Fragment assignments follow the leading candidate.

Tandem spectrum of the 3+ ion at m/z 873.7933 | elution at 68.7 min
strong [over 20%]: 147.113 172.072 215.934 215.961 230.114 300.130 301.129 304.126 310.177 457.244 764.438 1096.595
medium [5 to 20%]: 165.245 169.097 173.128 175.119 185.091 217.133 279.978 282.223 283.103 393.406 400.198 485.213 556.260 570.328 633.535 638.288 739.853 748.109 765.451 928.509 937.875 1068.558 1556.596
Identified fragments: 147.113 = y1, 172.072 = b2, 283.103 = b3-NH3, 300.130 = b3, 310.177 = y2, 457.244 = y3, 485.213 = b5, 570.328 = y4, 638.288 = b7-NH3, 928.509 = y8, 1096.595 = y10
Top hit: NGQNAAVVHRFESLPAGSTLIFYK (high)
Mods: none
Elemental formula: C119H183N33O34
Calculated mass: 2618.3605 Da
Bond coverage: 9 of 23
Order not shown by the fragments: N1-G2, N4-A5, A6-L14, P15-A16, G17-L20

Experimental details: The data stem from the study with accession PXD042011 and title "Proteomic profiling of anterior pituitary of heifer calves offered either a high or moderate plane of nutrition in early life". Sample origin: Bos taurus. Sample conditions: material: anterior pituitary; time: 21 weeks of age. Proteins were subjected to digestion with trypsin. Acquisition: HCD on Q Exactive HF.